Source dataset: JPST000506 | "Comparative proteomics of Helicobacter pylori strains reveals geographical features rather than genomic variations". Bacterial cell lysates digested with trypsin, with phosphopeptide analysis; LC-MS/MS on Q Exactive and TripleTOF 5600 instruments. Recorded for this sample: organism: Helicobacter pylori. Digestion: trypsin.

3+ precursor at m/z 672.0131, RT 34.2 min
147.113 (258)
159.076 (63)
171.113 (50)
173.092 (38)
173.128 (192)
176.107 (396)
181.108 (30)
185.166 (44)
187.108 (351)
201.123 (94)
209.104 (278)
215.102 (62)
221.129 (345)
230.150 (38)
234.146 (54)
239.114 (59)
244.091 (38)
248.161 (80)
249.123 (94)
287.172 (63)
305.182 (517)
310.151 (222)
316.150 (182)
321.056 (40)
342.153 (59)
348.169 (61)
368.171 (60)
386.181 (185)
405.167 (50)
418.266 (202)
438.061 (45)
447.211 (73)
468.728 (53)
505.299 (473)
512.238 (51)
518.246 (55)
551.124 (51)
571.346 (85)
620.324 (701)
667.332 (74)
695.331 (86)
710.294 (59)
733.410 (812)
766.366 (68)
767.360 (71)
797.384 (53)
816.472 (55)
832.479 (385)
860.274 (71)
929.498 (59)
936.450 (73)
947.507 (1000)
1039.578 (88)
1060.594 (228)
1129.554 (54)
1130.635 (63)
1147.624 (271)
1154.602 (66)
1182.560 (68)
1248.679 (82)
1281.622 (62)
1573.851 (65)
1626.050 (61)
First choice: FTHATHATSIDVIDSLGTK
Confidence in the match: 0.99
Mods: none | Elemental formula: C88H140N24O30 | Intensity explained: 80% | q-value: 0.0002 | Taxon: Helicobacter pylori | Measured neutral mass: 2013.017 Da | Order not shown by the fragments: F1-T2, A4-H6
Identified fragments:
m/z 947.507: y9
m/z 733.410: y7
m/z 620.324: y6
m/z 305.182: y3
m/z 505.299: y5
m/z 832.479: y8
m/z 187.108: int. DV-CO
m/z 221.129: a2
m/z 209.104: int. HA
m/z 1147.624: y11
m/z 147.113: y1
m/z 1060.594: y10
m/z 310.151: int. THA
m/z 418.266: y4
m/z 386.181: b3
m/z 316.150: int. SID
m/z 249.123: b2
m/z 201.123: y4-NH3++
m/z 695.331: b6
m/z 1248.679: y12
m/z 248.161: y2
m/z 667.332: a6
m/z 447.211: int. HATH
m/z 1182.560: b11
m/z 766.366: b7
m/z 159.076: int. GT
m/z 287.172: y3-H2O
m/z 215.102: int. DV
m/z 1281.622: b12
m/z 348.169: b6++
m/z 368.171: b3-H2O
m/z 929.498: y9-H2O
m/z 239.114: int. TH
m/z 171.113: int. LG
m/z 230.150: y2-H2O
m/z 173.092: int. AT
m/z 181.108: int. HA-CO